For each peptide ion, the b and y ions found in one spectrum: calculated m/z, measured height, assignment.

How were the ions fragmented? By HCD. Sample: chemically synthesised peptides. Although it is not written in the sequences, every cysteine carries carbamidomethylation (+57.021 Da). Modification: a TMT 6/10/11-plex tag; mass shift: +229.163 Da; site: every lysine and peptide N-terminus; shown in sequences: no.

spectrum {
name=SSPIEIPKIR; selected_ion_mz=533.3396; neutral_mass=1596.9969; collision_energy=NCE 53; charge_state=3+
| mz | rel. int. | Ion |
| ---: | ---: | ---: |
| 175.119 | 410 | y(1) |
| 288.203 | 70 | y(2) |
| 317.202 | 290 | b(1) |
| 371.760 | 60 | y(4)++ |
| 404.234 | 999 | b(2) |
| 428.303 | 40 | y(5)++ |
| 501.287 | 30 | b(3) |
| 597.892 | 10 | y(8)++ |
| 614.371 | 210 | b(4) |
| 645.461 | 10 | y(3) |
| 742.514 | 150 | y(4) |
| 743.414 | 170 | b(5) |
| 855.598 | 40 | y(5) |
| 984.640 | 20 | y(6) |
| 1097.724 | 20 | y(7) |
| 1194.777 | 10 | y(8) |
}

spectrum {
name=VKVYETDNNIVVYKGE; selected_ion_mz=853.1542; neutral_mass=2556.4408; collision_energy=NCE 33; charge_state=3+
| mz | rel. int. | Ion |
| ---: | ---: | ---: |
| 329.239 | 40 | b(1) |
| 343.752 | 40 | b(2)++ |
| 393.286 | 67 | b(3)++ |
| 474.818 | 67 | b(4)++ |
| 539.339 | 160 | b(5)++ |
| 562.340 | 186 | y(3) |
| 589.863 | 53 | b(6)++ |
| 647.376 | 373 | b(7)++ |
| 686.497 | 27 | b(2) |
| 704.398 | 400 | b(8)++ |
| 725.403 | 386 | y(4) |
| 761.419 | 999 | b(9)++ |
| 817.961 | 360 | b(10)++ |
| 824.472 | 426 | y(5) |
| 867.496 | 160 | b(11)++ |
| 917.030 | 40 | b(12)++ |
| 923.540 | 426 | y(6) |
| 948.628 | 13 | b(4) |
| 1036.624 | 67 | y(7) |
| 1077.671 | 27 | b(5) |
| 1150.667 | 27 | y(8) |
| 1178.719 | 13 | b(6) |
| 1264.710 | 27 | y(9) |
| 1293.745 | 27 | b(7) |
| 1521.831 | 40 | b(9) |
}

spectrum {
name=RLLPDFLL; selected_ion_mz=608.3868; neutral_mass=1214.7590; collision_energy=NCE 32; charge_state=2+
| mz | rel. int. | Ion |
| ---: | ---: | ---: |
| 132.102 | 40 | y(1) |
| 245.186 | 80 | y(2) |
| 355.250 | 20 | b(4)++ |
| 386.271 | 20 | b(1) |
| 412.763 | 999 | b(5)++ |
| 486.297 | 390 | b(6)++ |
| 499.355 | 10 | b(2) |
| 542.839 | 450 | b(7)++ |
| 604.334 | 30 | y(5) |
| 612.439 | 80 | b(3) |
| 824.519 | 160 | b(5) |
| 971.588 | 160 | b(6) |
| 1084.672 | 30 | b(7) |
}

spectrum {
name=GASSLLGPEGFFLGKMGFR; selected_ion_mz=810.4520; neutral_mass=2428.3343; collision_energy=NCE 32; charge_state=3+
| mz | rel. int. | Ion |
| ---: | ---: | ---: |
| 120.081 | 150 | Imm-F |
| 175.119 | 290 | y(1) |
| 287.192 | 100 | b(1) |
| 322.187 | 50 | y(2) |
| 358.229 | 210 | b(2) |
| 379.209 | 120 | y(3) |
| 434.257 | 50 | y(5)++ |
| 445.261 | 120 | b(3) |
| 462.768 | 130 | y(6)++ |
| 510.249 | 130 | y(4) |
| 519.310 | 120 | y(7)++ |
| 532.293 | 320 | b(4) |
| 592.844 | 140 | y(8)++ |
| 645.377 | 779 | b(5) |
| 666.378 | 140 | y(9)++ |
| 694.889 | 879 | y(10)++ |
| 758.461 | 999 | b(6) |
| 807.937 | 569 | y(12)++ |
| 815.482 | 859 | b(7) |
| 836.448 | 959 | y(13)++ |
| 867.507 | 60 | y(5) |
| 892.990 | 410 | y(14)++ |
| 924.529 | 390 | y(6) |
| 949.532 | 150 | y(15)++ |
| 960.553 | 230 | b(15)++ |
| 993.048 | 160 | y(16)++ |
| 1026.074 | 90 | b(16)++ |
| 1036.564 | 250 | y(17)++ |
| 1037.613 | 290 | y(7) |
| 1041.578 | 370 | b(9) |
| 1054.584 | 100 | b(17)++ |
| 1072.082 | 130 | y(18)++ |
| 1098.599 | 190 | b(10) |
| 1128.119 | 360 | b(18)++ |
| 1184.681 | 230 | y(8) |
| 1245.668 | 130 | b(11) |
| 1331.750 | 80 | y(9) |
| 1388.771 | 130 | y(10) |
| 1392.736 | 70 | b(12) |
| 1517.814 | 40 | y(11) |
| 1614.866 | 70 | y(12) |
| 1671.888 | 130 | y(13) |
}

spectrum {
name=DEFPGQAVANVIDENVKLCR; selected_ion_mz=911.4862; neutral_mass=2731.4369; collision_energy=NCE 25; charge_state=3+
| mz | rel. int. | Ion |
| ---: | ---: | ---: |
| 175.119 | 125 | y(1) |
| 345.197 | 250 | b(1) |
| 474.240 | 250 | b(2) |
| 509.805 | 250 | y(6)++ |
| 574.326 | 999 | y(7)++ |
| 621.308 | 375 | b(3) |
| 879.990 | 125 | y(13)++ |
| 974.478 | 250 | b(7) |
| 1056.575 | 624 | y(17)++ |
| 1073.547 | 125 | b(8) |
| 1130.109 | 375 | y(18)++ |
| 1262.672 | 125 | y(8) |
| 1279.670 | 125 | b(19)++ |
| 1375.756 | 250 | y(9) |
| 1585.806 | 250 | b(13) |
}

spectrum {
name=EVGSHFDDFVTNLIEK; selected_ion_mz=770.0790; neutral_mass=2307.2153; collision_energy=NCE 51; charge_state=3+
| mz | rel. int. | Ion |
| ---: | ---: | ---: |
| 359.213 | 440 | b(1) |
| 370.200 | 240 | b(5)++ |
| 376.276 | 260 | y(1) |
| 443.735 | 30 | b(6)++ |
| 458.281 | 240 | b(2) |
| 501.248 | 190 | b(7)++ |
| 505.318 | 200 | y(2) |
| 515.303 | 569 | b(3) |
| 558.762 | 190 | b(8)++ |
| 602.335 | 999 | b(4) |
| 618.402 | 100 | y(3) |
| 731.486 | 20 | y(4) |
| 739.394 | 110 | b(5) |
| 1116.516 | 10 | b(8) |
}

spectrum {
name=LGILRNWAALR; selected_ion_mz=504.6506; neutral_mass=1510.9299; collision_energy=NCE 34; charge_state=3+
| mz | rel. int. | Ion |
| ---: | ---: | ---: |
| 175.119 | 999 | y(1) |
| 343.254 | 67 | b(1) |
| 359.240 | 200 | y(3) |
| 391.776 | 333 | b(5)++ |
| 400.276 | 133 | b(2) |
| 430.277 | 333 | y(4) |
| 448.798 | 200 | b(6)++ |
| 513.360 | 333 | b(3) |
| 541.837 | 67 | b(7)++ |
| 577.356 | 266 | b(8)++ |
| 585.349 | 200 | y(10)++ |
| 612.874 | 666 | b(9)++ |
| 616.357 | 133 | y(5) |
| 626.444 | 67 | b(4) |
| 669.416 | 400 | b(10)++ |
| 730.399 | 133 | y(6) |
}